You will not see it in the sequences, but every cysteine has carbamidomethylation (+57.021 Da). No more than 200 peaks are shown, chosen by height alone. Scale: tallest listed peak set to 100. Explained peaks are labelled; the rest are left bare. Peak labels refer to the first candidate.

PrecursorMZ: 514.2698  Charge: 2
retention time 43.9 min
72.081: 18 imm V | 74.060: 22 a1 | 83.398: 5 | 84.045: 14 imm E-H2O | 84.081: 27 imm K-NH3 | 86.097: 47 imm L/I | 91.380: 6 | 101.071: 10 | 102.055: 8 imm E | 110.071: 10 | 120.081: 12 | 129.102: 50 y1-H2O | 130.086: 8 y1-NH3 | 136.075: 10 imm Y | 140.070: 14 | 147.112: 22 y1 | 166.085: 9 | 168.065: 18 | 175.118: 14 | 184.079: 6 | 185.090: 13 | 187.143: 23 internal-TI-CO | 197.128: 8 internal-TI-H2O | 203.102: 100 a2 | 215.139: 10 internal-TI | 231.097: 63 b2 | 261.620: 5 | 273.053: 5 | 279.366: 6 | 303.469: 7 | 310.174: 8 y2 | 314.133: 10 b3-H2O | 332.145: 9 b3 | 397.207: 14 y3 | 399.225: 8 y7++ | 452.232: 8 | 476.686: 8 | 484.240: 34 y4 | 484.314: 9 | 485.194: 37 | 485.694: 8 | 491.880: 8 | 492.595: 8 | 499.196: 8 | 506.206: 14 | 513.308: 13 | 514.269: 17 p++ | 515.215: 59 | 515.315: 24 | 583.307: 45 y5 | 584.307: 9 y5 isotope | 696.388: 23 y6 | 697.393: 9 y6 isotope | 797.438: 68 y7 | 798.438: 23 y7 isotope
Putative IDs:
1. TETIVSSYK (firm)
Modifications: none
Elemental formula: C45H74N10O17
Calculated mass: 1026.5233 Da
Precursor mass error: +1.7 ppm
Bonds covered: 7 of 8
From protein: Two-component response regulator (BATR1942_14415, A0ABM5M106)
Position in protein: 130-138
Protein's organism: Bacillus atrophaeus
Neutral mass: 1026.525 Da

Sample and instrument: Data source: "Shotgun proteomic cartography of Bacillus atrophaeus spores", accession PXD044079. The sample under study is from Bacillus atrophaeus ATCC 9372. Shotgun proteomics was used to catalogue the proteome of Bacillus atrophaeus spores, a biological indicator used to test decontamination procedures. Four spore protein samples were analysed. Sample conditions: strain: ATCC 9372; material: spores; extract: SDS-PAGE single band, trypsin digest. The digest was prepared with trypsin. Data were collected on Q Exactive HF.